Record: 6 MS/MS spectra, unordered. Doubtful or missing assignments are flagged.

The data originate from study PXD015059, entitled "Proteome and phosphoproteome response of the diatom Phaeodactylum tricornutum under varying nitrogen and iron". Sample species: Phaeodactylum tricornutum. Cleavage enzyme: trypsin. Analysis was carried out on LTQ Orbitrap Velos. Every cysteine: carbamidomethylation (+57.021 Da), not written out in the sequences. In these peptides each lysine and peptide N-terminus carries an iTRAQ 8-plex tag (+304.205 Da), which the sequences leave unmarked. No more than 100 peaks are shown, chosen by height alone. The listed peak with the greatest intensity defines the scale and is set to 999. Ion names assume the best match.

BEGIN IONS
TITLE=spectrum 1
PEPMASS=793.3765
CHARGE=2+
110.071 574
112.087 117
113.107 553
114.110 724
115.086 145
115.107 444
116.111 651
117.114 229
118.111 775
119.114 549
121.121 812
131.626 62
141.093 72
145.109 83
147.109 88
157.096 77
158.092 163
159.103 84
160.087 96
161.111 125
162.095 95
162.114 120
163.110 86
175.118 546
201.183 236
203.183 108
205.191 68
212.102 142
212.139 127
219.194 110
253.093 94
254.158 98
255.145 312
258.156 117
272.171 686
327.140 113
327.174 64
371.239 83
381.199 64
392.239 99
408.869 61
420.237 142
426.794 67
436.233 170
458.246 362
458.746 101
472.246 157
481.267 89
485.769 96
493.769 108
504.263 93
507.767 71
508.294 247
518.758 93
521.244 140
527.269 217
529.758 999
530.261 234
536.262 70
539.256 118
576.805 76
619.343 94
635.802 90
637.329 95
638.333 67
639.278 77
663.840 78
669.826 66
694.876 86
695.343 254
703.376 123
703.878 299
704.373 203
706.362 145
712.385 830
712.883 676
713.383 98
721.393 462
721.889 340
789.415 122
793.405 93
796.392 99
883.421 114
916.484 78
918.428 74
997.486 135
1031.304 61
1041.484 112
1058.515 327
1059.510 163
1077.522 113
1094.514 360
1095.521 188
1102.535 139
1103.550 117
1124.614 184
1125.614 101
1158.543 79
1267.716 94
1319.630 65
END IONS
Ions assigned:
- 175.118: y1
- 272.171: y2
- 371.239: y3
- 508.294: y4
- 637.329: y5
- 392.239: b1
- 158.092: y1-NH3
- 254.158: y2-H2O
- 255.145: y2-NH3
- 619.343: y5-H2O
- 706.362: y6-H3PO4
- 110.071: immonium H
- 112.087: immonium R-NH3
- 113.107: tag reporter
- 114.110: tag reporter
- 115.107: tag reporter
- 116.111: tag reporter
- 117.114: tag reporter
- 118.111: tag reporter
- 119.114: tag reporter
- 121.121: tag reporter
- 638.333: y5 isotope
Candidate sequences: {"SM(ox)SRS(ph)EHVPR": "90%", "SM(ox)S(ph)RSEHVPR": "5%"}
The doubt is over which residue is modified.

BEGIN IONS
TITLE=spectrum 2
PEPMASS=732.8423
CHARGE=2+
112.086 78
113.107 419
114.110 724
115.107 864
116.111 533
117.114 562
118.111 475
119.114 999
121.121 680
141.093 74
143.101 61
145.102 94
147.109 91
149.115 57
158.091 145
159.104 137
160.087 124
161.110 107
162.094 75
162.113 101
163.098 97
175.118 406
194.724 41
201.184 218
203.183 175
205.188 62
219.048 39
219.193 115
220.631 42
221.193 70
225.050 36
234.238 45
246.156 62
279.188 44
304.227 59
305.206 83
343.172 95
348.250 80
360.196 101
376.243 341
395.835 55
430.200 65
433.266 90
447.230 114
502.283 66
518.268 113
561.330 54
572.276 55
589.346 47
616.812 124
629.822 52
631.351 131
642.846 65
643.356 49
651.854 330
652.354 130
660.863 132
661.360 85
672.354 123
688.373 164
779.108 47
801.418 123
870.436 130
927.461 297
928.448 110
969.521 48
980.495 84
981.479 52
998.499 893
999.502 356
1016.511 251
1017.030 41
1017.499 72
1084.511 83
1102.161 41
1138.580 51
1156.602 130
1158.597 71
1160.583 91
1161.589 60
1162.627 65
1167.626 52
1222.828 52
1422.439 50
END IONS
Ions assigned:
- 175.118: y1
- 246.156: y2
- 360.196: y3
- 447.230: y4
- 518.268: y5
- 631.351: y6
- 376.243: b1
- 433.266: b2
- 158.091: y1-NH3
- 343.172: y3-NH3
- 430.200: y4-NH3
- 801.418: y8-CH4SO
- 502.283: b3-H3PO4
- 348.250: a1
- 572.276: a3
- 112.086: immonium R-NH3
- 113.107: tag reporter
- 114.110: tag reporter
- 115.107: tag reporter
- 116.111: tag reporter
- 117.114: tag reporter
- 118.111: tag reporter
- 119.114: tag reporter
- 121.121: tag reporter
Candidate sequences: {"AGS(ph)SM(ox)LASNAR": "80%", "AGSS(ph)M(ox)LASNAR": "15%"}
The doubt is over which residue is modified.

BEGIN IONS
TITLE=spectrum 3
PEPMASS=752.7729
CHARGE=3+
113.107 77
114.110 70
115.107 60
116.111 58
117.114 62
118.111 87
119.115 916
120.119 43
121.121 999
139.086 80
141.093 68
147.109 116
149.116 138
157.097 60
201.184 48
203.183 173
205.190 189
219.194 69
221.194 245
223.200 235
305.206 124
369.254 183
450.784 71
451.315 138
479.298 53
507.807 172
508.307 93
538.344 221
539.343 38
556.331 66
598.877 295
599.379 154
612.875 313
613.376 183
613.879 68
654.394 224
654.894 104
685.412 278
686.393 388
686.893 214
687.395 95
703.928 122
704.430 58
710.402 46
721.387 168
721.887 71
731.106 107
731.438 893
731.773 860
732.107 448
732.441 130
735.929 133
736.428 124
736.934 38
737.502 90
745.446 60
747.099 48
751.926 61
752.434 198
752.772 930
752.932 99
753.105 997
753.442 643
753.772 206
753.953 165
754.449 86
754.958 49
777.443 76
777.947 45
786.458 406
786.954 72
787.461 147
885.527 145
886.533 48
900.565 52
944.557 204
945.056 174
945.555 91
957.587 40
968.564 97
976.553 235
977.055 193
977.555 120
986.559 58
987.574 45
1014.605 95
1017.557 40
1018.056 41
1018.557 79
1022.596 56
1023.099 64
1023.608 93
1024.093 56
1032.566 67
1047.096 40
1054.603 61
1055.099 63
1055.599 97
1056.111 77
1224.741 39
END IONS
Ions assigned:
- 451.315: y1
- 538.344: y2
- 685.412: y3
- 786.458: y4
- 885.527: y5
- 1032.566: y6
- 737.502: b1
- 369.254: b1(2+)
- 900.565: b2
- 450.784: b2(2+)
- 957.587: b3
- 479.298: b3(2+)
- 1014.605: b4
- 507.807: b4(2+)
- 556.331: b5(2+)
- 1224.741: b6
- 612.875: b6(2+)
- 686.393: b7(2+)
- 735.929: b8(2+)
- 968.564: y6-CH4SO
- 777.443: b9-H2O(2+)
- 731.438: p-CH4SO(3+)
- 747.099: p-NH3(3+)
- 752.772: p(3+)
- 113.107: tag reporter
- 114.110: tag reporter
- 115.107: tag reporter
- 116.111: tag reporter
- 117.114: tag reporter
- 118.111: tag reporter
- 119.115: tag reporter
- 120.119: tag reporter
- 121.121: tag reporter
- 508.307: b4(2+) isotope
- 539.343: y2 isotope
- 613.376: b6(2+) isotope
- 613.879: b6(2+) 2nd isotope
- 686.893: b7(2+) isotope
- 687.395: b7(2+) 2nd isotope
- 731.773: p-CH4SO(3+) isotope
- 732.107: p-CH4SO(3+) 2nd isotope
- 732.441: p-CH4SO(3+) 3rd isotope
- 736.428: b8(2+) isotope
- 736.934: b8(2+) 2nd isotope
- 753.105: p(3+) isotope
- 753.442: p(3+) 2nd isotope
- 753.772: p(3+) 3rd isotope
- 777.947: b9-H2O(2+) isotope
- 787.461: y4 isotope
- 886.533: y5 isotope
Candidate sequences: {"KYGGPIM(ox)VTFSK": "99%"}

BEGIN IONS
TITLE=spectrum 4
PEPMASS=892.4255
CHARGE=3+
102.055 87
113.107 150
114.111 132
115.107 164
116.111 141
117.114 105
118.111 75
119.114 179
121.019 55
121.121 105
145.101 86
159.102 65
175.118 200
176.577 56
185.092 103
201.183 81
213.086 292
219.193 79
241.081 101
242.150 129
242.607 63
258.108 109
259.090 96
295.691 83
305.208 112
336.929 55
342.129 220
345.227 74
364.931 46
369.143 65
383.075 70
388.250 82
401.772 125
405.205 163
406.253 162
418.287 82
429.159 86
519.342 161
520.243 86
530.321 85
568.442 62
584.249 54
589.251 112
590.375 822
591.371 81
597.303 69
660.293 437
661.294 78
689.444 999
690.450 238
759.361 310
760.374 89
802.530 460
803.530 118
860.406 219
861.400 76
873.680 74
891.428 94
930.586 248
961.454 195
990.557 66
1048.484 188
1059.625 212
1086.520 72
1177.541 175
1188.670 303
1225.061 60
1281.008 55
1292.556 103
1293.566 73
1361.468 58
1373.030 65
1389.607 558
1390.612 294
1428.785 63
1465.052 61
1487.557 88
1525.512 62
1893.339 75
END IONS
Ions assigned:
- 175.118: y1
- 405.205: y3
- 1487.557: y13
- 406.253: b1
- 519.342: b2
- 590.375: b3
- 689.444: b4
- 802.530: b5
- 930.586: b6
- 1059.625: b7
- 1188.670: b8
- 589.251: y5-H3PO4
- 660.293: y6-H3PO4
- 759.361: y7-H3PO4
- 860.406: y8-H3PO4
- 961.454: y9-H3PO4
- 1048.484: y10-H3PO4
- 1177.541: y11-H3PO4
- 1292.556: y12-H3PO4
- 1389.607: y13-H3PO4
- 1086.520: y20-H3PO4(2+)
- 185.092: internal PD-CO
- 213.086: internal PD
- 241.081: internal EE-H2O
- 242.150: internal LQ
- 258.108: internal QE
- 259.090: internal EE
- 342.129: internal EPD
- 429.159: internal PDES
- 102.055: immonium E
- 305.208: cleaved tag
- 113.107: tag reporter
- 114.111: tag reporter
- 115.107: tag reporter
- 116.111: tag reporter
- 117.114: tag reporter
- 118.111: tag reporter
- 119.114: tag reporter
- 121.121: tag reporter
- 661.294: y6-H3PO4 isotope
- 690.450: b4 isotope
- 803.530: b5 isotope
- 1293.566: y12-H3PO4 isotope
- 1390.612: y13-H3PO4 isotope
Candidate sequences: {"TLAVLQEEPDESTTVAS(ph)DTER": "98%"}

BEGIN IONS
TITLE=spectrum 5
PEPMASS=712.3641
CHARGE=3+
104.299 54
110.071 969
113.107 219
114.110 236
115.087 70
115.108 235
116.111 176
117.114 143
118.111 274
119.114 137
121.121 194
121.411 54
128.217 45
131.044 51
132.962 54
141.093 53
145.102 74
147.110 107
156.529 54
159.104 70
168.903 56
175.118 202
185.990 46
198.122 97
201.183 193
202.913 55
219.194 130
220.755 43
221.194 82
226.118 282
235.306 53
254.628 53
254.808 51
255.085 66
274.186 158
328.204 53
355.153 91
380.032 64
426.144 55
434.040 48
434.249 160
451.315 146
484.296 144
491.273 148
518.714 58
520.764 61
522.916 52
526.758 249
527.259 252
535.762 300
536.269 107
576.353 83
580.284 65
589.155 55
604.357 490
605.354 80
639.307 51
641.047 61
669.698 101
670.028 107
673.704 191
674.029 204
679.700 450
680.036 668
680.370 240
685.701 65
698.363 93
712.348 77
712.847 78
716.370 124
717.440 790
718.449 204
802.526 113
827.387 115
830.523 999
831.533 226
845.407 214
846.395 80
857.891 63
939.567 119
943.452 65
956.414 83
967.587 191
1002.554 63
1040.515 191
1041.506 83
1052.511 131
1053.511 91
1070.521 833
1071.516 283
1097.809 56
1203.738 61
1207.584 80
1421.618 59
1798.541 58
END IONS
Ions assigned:
- 175.118: y1
- 274.186: y2
- 434.249: b1
- 491.273: b2
- 604.357: b3
- 717.440: b4
- 830.523: b5
- 967.587: b6
- 484.296: b6(2+)
- 716.370: y7-H3PO4
- 845.407: y8-H3PO4
- 1070.521: y10-H3PO4
- 535.762: y10-H3PO4(2+)
- 1207.584: y11-H3PO4
- 802.526: a5
- 679.700: p-H3PO4(3+)
- 198.122: internal PQ-CO
- 226.118: internal PQ
- 110.071: immonium H
- 113.107: tag reporter
- 114.110: tag reporter
- 115.108: tag reporter
- 116.111: tag reporter
- 117.114: tag reporter
- 118.111: tag reporter
- 119.114: tag reporter
- 121.121: tag reporter
- 536.269: y10-H3PO4(2+) isotope
- 680.036: p-H3PO4(3+) isotope
- 680.370: p-H3PO4(3+) 2nd isotope
- 718.449: b4 isotope
- 831.533: b5 isotope
- 1071.516: y10-H3PO4 isotope
Candidate sequences: {"EGILLHPQEGTQSS(ph)VR": "50%", "EGILLHPQEGTQS(ph)SVR": "30%", "EGILLHPQEGT(ph)QSSVR": "15%"}
The doubt is over which residue is modified.

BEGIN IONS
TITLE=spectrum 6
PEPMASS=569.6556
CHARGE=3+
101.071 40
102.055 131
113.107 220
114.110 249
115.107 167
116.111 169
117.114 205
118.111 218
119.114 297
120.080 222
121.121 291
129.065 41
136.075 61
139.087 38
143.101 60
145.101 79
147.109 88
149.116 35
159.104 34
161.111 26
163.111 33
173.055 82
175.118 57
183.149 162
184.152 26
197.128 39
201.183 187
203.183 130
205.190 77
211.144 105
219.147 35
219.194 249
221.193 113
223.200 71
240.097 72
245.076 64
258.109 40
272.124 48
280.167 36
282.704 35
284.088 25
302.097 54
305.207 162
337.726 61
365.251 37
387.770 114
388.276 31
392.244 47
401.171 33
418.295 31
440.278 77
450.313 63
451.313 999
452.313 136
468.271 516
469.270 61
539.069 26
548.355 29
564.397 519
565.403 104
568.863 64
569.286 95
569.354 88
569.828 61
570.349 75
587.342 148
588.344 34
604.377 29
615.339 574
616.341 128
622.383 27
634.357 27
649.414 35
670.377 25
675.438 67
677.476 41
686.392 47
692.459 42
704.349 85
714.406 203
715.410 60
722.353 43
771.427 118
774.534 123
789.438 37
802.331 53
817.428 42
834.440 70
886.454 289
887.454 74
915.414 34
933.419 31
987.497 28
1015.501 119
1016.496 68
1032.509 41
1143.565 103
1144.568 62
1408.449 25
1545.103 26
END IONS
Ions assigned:
- 451.313: y1
- 564.397: y2
- 282.704: y2(2+)
- 677.476: y3
- 774.534: y4
- 387.770: y4(2+)
- 392.244: b1
- 933.419: b6
- 1143.565: b8
- 722.353: b5-H3PO4
- 802.331: b5-H2O
- 915.414: b6-H2O
- 113.107: tag reporter
- 114.110: tag reporter
- 115.107: tag reporter
- 116.111: tag reporter
- 117.114: tag reporter
- 118.111: tag reporter
- 119.114: tag reporter
- 121.121: tag reporter
- 452.313: y1 isotope
- 565.403: y2 isotope
- 1144.568: b8 isotope
Candidate sequences: {"SSS(ph)SSIPLLK": "35%", "SSSS(ph)SIPLLK": "30%", "SS(ph)SSSIPLLK": "25%", "SSSSS(ph)IPLLK": "10%"}
The doubt is over which residue is modified.